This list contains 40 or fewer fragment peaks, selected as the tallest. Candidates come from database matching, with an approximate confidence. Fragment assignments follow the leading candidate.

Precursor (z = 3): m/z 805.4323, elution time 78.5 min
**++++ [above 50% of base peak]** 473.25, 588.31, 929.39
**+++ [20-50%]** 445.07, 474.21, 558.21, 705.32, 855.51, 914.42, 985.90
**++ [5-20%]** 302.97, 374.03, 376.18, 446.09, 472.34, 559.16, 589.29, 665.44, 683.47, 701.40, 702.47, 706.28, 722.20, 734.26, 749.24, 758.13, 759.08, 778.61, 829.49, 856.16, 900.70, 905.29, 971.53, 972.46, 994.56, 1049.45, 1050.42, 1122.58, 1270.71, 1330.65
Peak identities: 376.18 [y1 +K(tmt)] | 473.25 [y2 +P] | 588.31 [y3 +D] | 701.40 [y4 +L] | 829.49 [y5 +Q] | 971.53 [y7 +AA] | 734.26 [y12^2] | 855.51 [y14^2 +QD] | 929.39 [y15^2 +F] | 985.90 [y16^2 +L] | 302.97 [b2 +(ac)-ME] | 374.03 [b3 +A] | 445.07 [b4 +A] | 558.21 [b5 +L] | 705.32 [b6 +F] | 1049.45 [b9 +QDT] | 1330.65 [b12 +PAL] | 722.20 [b13^2 +L] | 758.13 [b14^2 +A] | 914.42 [b17^2 +AQL] | 683.47 [y11^2 or y4-H2O] | 446.09 [b4 M+1] | 474.21 [y2 M+1] | 559.16 [b5 M+1] | 589.29 [y3 M+1] | 702.47 [y4 M+1] | 706.28 [b6 M+1] | 1050.42 [b9 M+1]
Best candidate: (ac)-MEAALFQDTPALLAAQLDPK(tmt)
Confidence in the match: secure, 99%
Other candidates: none found
Chemical formula: C106[13C]4H177N24[15N]O33S
Monoisotopic mass: 2413.2766 Da
Matched intensity: 85%
Bonds covered: 15 of 19
Protein: Importin N-terminal domain-containing protein (PCAL00307_LOCUS4952, A0A7S3ZPF3)
Residues: 1-20
Taxon: Pelagomonas calceolata
Residues whose order the peaks leave open: M1-E2, Q7-D8, P10-L12

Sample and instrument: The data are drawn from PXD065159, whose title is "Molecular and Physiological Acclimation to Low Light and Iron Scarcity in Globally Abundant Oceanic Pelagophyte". The sample comes from Pelagomonas calceolata. The study examines how the marine pelagophyte Pelagomonas calceolata acclimates to combined iron and light limitation. Cultures grown at high or low light and iron replete, deplete, or iron-resupplied were sampled at day and night for TMT-labelled proteomics, pooled into five TMT 10-plex sets with internal reference channels and fractionated by high-pH chromatography. Cell pellets lysed, proteins reduced, alkylated, trypsin digested, C18 desalted, TMT10plex labelled with pooled reference channels, five sets fractionated by high-pH C18 and analysed on an LTQ Orbitrap Velos. Recorded for this sample: strain: CCMP1756; material: cells; medium: Aquil synthetic seawater; mixed conditions: iron replete, deplete and resupply at high and low light, day and night, plus pooled reference; fraction: 10. The digestion used trypsin. Note that the data were acquired on LTQ Orbitrap Velos with CID fragmentation. Fragment tolerance: 0.5 m/z.